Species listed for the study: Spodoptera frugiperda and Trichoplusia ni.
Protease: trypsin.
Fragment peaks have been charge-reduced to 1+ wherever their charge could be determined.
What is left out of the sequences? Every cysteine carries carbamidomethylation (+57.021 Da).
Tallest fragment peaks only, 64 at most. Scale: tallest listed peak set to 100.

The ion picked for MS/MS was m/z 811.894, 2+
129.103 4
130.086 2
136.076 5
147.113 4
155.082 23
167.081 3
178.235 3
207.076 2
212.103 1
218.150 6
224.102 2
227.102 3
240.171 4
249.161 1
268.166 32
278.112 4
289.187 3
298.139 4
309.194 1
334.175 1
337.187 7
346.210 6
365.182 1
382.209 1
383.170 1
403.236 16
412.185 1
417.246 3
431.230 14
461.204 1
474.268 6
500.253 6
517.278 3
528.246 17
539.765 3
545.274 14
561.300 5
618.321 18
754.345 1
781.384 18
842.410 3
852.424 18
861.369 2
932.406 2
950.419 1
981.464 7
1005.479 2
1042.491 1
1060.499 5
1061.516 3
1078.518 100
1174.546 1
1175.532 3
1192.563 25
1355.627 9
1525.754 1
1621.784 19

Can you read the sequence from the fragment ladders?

The precursor appears at m/z 811.894 with charge 2+; its neutral mass is 1621.773 Da.

Here is the y series, read from the C-terminus and starting from water plus a proton (19.018):
y1 147.113: +128.095 = K
y2 218.150: +71.037 = A
y3 289.187: +71.037 = A
y4 346.210: +57.023 = G
y5 417.246: +71.036 = A
y6 474.268: +57.022 = G
y7 561.300: +87.032 = S
y8 618.321: +57.021 = G
y9 781.384: +163.063 = Y
y10 852.424: +71.040 = A
y11 981.464: +129.040 = E
y12 1078.518: +97.054 = P
y13 1192.563: +114.045 = N
y14 1355.627: +163.064 = Y
Taking the last y ion from MH+ leaves 267.15 = a stretch of undetermined residues

b-ion series, N-terminus onward, starting at 1.007 (a proton):
b2 155.082: +154.075 = maybe G + P; order not shown
b3 268.166: +113.084 = L/I
b4 431.230: +163.064 = Y
b5 545.274: +114.044 = N
b(n) 842.410: +297.136 = a stretch of undetermined residues
b(n) 1005.479: +163.069 = Y

Partial sequence: <gap 154.075>LYNPEAYGSGAGAAK. Leu and Ile weigh the same, so both are written L.

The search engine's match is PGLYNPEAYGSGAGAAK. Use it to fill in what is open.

PG accounts for the 154.075 gap (calc. 154.074).
The peptide's calculated mass is 1621.774 Da.

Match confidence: 0.99
Peak labels:
147.11: y1
218.15: y2
289.19: y3
346.21: y4
417.25: y5
474.27: y6
561.30: y7
618.32: y8
781.38: y9
852.42: y10
981.46: y11
1078.52: y12
539.77: y12^2
1192.56: y13
1355.63: y14
155.08: b2
268.17: b3
431.23: b4
545.27: b5
842.41: b8
1005.48: b9
129.10: y1-H2O
130.09: y1-NH3
1060.50: y12-H2O
1174.55: y13-H2O
1175.53: y13-NH3
528.25: b5-NH3
754.35: b7-NH3
240.17: a3
403.24: a4
517.28: a5
212.10: internal NP
227.10: internal PE
278.11: internal YN
298.14: internal PEA
334.18: internal GLY
412.19: internal NPEA
461.20: internal PEAY
136.08: imm. Y